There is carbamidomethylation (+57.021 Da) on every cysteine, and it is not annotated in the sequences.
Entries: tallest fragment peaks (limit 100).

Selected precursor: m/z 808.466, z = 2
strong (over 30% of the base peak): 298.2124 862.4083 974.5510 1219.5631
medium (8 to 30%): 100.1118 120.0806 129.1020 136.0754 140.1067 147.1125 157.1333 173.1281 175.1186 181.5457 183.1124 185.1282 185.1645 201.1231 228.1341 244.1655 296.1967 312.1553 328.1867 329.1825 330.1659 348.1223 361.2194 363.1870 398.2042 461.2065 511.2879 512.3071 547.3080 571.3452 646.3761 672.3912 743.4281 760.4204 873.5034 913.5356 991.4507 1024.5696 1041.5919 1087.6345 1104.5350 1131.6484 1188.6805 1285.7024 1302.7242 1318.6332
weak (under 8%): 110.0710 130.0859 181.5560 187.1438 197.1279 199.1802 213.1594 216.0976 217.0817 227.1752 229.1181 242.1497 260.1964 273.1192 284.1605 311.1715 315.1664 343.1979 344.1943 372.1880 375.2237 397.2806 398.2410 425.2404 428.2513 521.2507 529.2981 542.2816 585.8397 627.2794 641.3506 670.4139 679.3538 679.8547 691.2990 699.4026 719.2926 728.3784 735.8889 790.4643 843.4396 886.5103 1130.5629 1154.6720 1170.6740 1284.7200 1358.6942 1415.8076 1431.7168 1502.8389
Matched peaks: 147.1125 is y1, 363.1870 is y3, 547.3080 is y4, 646.3761 is y5, 760.4204 is y6, 873.5034 is y7, 974.5510 is y8, 1087.6345 is y9, 1188.6805 is y10, 1302.7242 is y11, 1415.8076 is y12, 1502.8389 is y13, 201.1231 is b2, 428.2513 is b4, 529.2981 is b5, 743.4281 is b7, 129.1020 is y1-H2O, 130.0859 is y1-NH3, 1170.6740 is y10-H2O, 585.8397 is y10-H2O^2, 1284.7200 is y11-H2O, 1285.7024 is y11-NH3, 699.4026 is y12-H2O^2, 183.1124 is b2-H2O, 296.1967 is b3-H2O, 511.2879 is b5-H2O, 173.1281 is a2, 311.1715 is int. LNT-H2O, 315.1664 is int. SLN, 329.1825 is int. LNT, 398.2410 is int. NVK[+56.0262]
Putative peptide: ISLNTLTLNVK[+56.0262]SEK (90%)
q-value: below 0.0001; Protein match: Flotillin-1 (FLOT1, O75955); Residues: 41-54; Precursor neutral mass: 1614.917 Da; Stretches of unproven order: S12-E13

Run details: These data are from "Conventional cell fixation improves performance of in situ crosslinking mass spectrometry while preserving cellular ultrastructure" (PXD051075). Species in the dataset: Escherichia coli and Homo sapiens. Conditions of this sample: strain: A549; material: cells; treatment: 4% formaldehyde fixation; dose: 1 mM labeling reagent; time: 30 min labeling; medium: Ham's F-12K with 10% FBS. Proteolytic enzyme: trypsin. The peptide ions were fragmented by HCD; the mass spectrometer was Orbitrap Eclipse.